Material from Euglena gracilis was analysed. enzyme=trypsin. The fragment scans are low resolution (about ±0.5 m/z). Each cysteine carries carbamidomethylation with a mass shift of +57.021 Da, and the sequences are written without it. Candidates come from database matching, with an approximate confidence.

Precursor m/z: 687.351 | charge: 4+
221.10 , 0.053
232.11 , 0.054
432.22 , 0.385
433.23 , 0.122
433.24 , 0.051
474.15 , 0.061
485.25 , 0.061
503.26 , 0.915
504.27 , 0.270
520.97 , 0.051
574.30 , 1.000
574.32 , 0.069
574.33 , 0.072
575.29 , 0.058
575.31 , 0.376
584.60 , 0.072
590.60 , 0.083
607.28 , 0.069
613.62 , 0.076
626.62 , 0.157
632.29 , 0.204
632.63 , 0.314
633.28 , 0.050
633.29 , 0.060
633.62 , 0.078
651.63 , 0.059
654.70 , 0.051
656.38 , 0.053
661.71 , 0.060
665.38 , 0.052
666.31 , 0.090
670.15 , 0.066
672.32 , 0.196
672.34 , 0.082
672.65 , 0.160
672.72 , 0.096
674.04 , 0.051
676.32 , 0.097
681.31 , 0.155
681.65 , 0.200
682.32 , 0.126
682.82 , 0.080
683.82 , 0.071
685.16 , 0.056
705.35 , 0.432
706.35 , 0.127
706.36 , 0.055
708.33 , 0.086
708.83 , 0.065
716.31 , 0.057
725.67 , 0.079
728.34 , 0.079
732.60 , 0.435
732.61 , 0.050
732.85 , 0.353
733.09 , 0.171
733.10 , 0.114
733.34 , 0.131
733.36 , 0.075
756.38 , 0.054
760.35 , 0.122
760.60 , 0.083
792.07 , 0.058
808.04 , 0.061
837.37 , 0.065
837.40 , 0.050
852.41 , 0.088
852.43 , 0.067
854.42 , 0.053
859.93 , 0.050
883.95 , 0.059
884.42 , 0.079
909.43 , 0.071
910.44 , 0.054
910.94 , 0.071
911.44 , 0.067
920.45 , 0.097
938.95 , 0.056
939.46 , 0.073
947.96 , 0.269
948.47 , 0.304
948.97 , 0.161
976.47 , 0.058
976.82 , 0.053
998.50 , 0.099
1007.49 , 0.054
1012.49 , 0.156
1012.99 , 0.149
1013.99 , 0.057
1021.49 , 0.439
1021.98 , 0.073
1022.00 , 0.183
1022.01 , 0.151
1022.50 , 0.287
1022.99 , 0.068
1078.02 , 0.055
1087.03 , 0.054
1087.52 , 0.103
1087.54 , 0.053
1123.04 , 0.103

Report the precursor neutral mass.
It is 2745.375 Da, since (m/z − 1.00728) × 4 gives that value.

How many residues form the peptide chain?
26 amino acid residues.

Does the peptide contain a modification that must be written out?
No, nothing to report.

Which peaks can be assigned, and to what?
232.11 y2; 432.22 y4; 503.26 y5; 574.30 y6; 705.35 y7; 852.41 y8; 909.43 y9; 1007.49 y19(2+); 672.32 y19(3+); 474.15 b5; 733.34 b7; 883.95 b16(2+); 948.47 b18(2+); 632.63 b18(3+); 1021.49 b19(2+); 681.65 b19(3+); 1087.52 b20(2+); 1123.04 b21(2+); 485.25 y5-H2O; 998.50 y19-H2O(2+); 716.31 b7-NH3; 1012.49 b19-H2O(2+); 433.23 y4 isotope; 504.27 y5 isotope; 706.35 y7 isotope

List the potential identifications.
1) EGGETMKLVVTRHEQAAGFMAATVGR (0.99)

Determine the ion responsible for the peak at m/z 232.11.
Peak m/z 232.11 -> y2: the last 2 residues (GR), charge 1+.

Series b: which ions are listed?
b5, b7, b16, b18, b19, b20 and b21.

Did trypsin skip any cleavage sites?
Yes; the enzyme missed 2, after K7 and R12.